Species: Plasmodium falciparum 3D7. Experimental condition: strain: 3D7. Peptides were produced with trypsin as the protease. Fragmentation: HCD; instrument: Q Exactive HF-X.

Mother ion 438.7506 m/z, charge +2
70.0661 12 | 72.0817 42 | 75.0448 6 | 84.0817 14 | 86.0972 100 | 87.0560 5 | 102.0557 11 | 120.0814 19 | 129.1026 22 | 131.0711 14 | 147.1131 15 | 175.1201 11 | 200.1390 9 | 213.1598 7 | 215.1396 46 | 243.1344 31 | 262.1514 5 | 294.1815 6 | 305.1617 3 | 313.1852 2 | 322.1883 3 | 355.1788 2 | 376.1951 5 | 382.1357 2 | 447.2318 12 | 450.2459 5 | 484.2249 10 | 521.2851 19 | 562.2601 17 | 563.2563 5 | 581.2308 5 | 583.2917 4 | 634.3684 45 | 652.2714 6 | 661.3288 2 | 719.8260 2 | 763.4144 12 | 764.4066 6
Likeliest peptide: LELAQFR (high, 99%)
Formula: C40H65N11O11
Theoretical neutral mass: 875.4865 Da
Mass error: +0.2 ppm
Matched intensity: 57%
Bonds covered: 6 of 6
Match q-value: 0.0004
Protein match: ATP synthase subunit alpha (PF3D7_0217100, O96252)
Organism: Plasmodium falciparum
Measured neutral mass: 875.487 Da
Order not fixed by the main ion series: none
Annotation:
* 86.10 = imm. L/I
* 215.14 = a2
* 634.37 = y5
* 243.13 = b2
* 521.29 = y4
* 120.08 = imm. F
* 763.41 = y6
* 102.06 = imm. E
* 175.12 = y1
* 450.25 = y3
* 305.16 = y2-NH3
* 322.19 = y2
* 313.19 = internal-LAQ